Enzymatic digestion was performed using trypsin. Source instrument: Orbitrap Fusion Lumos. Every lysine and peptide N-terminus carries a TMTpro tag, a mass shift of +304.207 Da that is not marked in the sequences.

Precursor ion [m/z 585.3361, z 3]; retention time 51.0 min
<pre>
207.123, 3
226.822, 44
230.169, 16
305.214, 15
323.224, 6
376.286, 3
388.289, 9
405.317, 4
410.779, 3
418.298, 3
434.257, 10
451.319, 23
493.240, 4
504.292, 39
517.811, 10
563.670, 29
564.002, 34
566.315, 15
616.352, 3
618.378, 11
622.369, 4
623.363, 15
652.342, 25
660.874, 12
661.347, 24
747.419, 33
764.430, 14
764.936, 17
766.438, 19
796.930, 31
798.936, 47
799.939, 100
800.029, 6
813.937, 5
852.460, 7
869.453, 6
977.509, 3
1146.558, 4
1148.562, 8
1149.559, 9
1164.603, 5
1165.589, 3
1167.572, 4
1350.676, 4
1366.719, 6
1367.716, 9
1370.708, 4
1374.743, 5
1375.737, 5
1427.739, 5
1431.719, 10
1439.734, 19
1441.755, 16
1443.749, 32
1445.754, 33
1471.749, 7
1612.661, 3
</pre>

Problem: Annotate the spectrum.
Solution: 504.292 -> y6++, 747.419 -> b4, 652.342 -> b9++, 451.319 -> y1, 305.214 -> cleaved tag, 623.363 -> y3, 566.315 -> b7++, 660.874 -> y9++, 618.378 -> b3, 434.257 -> b1, 616.352 -> y8-H2O++

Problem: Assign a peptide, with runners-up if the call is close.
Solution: EALELRDGDK
How sure: 95%
Could also be: none in contention